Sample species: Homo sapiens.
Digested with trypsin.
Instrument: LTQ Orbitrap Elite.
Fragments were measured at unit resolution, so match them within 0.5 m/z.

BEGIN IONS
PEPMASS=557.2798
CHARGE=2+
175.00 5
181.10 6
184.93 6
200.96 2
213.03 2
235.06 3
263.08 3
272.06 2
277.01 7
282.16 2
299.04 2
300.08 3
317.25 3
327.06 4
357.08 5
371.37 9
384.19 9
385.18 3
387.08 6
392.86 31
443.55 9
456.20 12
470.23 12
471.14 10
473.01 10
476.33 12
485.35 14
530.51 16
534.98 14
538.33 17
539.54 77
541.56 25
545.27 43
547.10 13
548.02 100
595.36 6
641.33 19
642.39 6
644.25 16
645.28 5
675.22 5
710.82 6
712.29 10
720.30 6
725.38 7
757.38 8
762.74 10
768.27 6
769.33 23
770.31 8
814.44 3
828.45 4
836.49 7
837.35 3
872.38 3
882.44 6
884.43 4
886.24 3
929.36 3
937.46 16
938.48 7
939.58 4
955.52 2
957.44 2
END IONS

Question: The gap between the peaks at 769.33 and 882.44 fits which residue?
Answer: For a gap of 113.11, the match is leucine or isoleucine (L/I), with residue mass 113.08.

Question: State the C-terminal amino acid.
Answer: R (arginine).

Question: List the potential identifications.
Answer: GSSLGAGNVADR(+10) (99%)

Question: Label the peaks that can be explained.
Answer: y2-H2O = 282.16, y2 = 300.08, b4-H2O = 327.06, b5-H2O = 384.19, y4 = 470.23, y10-H2O++ = 476.33, y10++ = 485.35, precursor-H2O++ = 548.02, y6 = 641.33, y6 isotope = 642.39, b8 = 644.25, b8 isotope = 645.28, y7 = 712.29, b9-H2O = 725.38, y8 = 769.33, y8 isotope = 770.31, b10 = 814.44, y9 = 882.44, b11 = 929.36

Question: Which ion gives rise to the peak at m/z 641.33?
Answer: The ion observed at m/z 641.33 is y6. It represents the last 6 residues (GNVADR), charge 1+.

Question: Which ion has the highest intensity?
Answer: m/z 548.02 = precursor-H2O++; the whole peptide after loss of water.

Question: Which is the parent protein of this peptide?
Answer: ATPase family gene 2 protein homolog A (AFG2A, Q8NB90), residues 737 to 748.

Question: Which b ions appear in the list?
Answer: b8, b10 and b11.